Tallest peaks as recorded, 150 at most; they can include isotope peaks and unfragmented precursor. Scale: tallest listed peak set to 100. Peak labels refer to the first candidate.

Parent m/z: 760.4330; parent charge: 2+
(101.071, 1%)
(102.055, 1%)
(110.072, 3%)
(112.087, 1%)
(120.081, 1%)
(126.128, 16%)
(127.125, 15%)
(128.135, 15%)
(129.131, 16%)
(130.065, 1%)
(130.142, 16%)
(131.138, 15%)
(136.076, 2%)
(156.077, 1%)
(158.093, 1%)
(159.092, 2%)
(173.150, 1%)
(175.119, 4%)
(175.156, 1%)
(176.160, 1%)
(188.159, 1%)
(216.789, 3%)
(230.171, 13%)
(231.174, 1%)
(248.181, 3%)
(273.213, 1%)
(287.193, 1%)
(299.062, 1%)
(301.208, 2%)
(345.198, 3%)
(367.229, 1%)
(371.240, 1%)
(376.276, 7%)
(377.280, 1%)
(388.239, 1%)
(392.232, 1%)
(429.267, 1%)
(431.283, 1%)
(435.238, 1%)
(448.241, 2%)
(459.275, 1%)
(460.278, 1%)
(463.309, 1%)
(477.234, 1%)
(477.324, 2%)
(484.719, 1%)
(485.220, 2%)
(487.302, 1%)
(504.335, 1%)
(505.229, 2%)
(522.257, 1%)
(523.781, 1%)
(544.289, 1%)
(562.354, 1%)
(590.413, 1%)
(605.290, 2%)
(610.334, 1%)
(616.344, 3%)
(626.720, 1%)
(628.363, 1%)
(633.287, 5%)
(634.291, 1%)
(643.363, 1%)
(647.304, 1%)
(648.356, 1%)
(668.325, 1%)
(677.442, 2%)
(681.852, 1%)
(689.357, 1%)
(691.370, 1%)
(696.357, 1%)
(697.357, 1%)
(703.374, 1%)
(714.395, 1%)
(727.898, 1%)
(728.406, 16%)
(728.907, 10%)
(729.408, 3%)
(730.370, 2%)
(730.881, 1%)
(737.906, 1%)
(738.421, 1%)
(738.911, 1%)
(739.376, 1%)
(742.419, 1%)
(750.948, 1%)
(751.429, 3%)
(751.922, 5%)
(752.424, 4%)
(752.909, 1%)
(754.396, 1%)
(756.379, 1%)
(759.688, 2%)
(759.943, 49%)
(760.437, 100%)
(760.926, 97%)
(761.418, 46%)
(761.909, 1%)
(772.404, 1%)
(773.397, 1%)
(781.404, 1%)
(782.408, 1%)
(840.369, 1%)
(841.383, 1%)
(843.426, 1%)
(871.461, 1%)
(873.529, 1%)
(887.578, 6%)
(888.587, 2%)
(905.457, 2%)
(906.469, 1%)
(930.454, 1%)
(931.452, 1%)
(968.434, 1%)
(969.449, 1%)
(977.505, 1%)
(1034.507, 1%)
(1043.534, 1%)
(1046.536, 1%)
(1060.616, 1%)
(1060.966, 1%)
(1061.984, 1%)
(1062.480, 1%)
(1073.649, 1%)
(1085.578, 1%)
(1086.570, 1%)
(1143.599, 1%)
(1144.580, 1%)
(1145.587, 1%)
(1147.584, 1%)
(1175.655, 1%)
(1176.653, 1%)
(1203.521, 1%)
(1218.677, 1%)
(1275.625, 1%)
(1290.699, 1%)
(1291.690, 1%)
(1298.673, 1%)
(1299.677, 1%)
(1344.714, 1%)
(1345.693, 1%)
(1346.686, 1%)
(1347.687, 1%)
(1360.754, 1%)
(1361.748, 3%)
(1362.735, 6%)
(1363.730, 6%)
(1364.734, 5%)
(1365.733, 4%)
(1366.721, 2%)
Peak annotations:
y1: 376.28
y2: 477.32
y3: 590.41
y4: 677.44
y6: 887.58
b1: 345.20
b2: 505.23
b3: 633.29
b5: 843.43
b6: 930.45
b7: 1043.53
b8: 1144.58
a2: 477.23
a3: 605.29
parent-H2O^2: 751.43
parent-NH3^2: 751.92
parent^2: 760.44
imm(Q): 101.07
whole tag: 230.17
reporter ion: 126.13
reporter ion: 127.13
reporter ion: 128.14
reporter ion: 129.13
reporter ion: 130.14
reporter ion: 131.14
whole tag 13C: 231.17
y1 13C: 377.28
b3 13C: 634.29
parent-NH3^2 13C: 752.42
y6 13C: 888.59
b6 13C: 931.45
b8 13C: 1145.59
Peptide call: [TMT6plex]-DC[Carbamidomethyl]QPLSLTK[TMT6plex]
Match confidence: 99%
PTMs: a TMT 6/10/11-plex tag on the N-terminus, carbamidomethylation on C2 and a TMT 6/10/11-plex tag on K9; Formula: C60[13C]8H116N14[15N]2O20S; Share of listed intensity explained: 42%; Cleavages seen: 7 of 8; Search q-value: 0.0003; Protein: HECT domain E3 ubiquitin protein ligase 4 (Hectd4, A0A8I5ZZM0); Organism: Rattus norvegicus; Measured neutral mass: 1518.851 Da; Residues whose order the peaks leave open: P4-L5

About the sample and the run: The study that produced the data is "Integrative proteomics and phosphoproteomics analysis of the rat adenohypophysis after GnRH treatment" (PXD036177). Material from Rattus norvegicus was analysed. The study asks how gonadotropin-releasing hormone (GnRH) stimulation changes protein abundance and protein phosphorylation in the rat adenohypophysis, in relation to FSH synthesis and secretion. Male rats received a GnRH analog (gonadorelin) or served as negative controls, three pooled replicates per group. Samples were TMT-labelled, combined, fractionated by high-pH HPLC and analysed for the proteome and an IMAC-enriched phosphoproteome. Recorded for this sample: material: adenohypophysis; multiplexed conditions: negative control and GnRH (gonadorelin) treated. Protease for the digest: trypsin. Instrument: Q Exactive HF, HCD.